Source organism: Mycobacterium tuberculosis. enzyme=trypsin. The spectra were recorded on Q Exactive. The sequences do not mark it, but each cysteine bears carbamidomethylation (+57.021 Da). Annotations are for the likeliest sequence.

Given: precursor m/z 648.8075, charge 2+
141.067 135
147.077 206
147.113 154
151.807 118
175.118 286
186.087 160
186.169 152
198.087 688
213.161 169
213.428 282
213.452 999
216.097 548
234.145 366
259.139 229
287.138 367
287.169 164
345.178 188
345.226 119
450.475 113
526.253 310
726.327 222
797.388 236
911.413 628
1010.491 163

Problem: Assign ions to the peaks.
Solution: 141.07 = b2-H2O, 147.11 = y1, 186.09 = internal-NA, 198.09 = b3-H2O, 216.10 = b3, 234.15 = y2, 259.14 = a4, 287.14 = b4, 345.18 = y3-H2O, 526.25 = y4, 726.33 = y6, 911.41 = y8, 1010.49 = y9

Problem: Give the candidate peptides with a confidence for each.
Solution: ASGAVNAAEYESK
Estimated probability: 99%

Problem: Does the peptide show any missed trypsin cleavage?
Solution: No missed sites.

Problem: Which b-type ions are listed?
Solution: b3 and b4.

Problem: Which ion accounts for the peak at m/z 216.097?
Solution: Ion: b3. m/z: 216.097. Corresponds to the first 3 residues (ASG), charge 1+.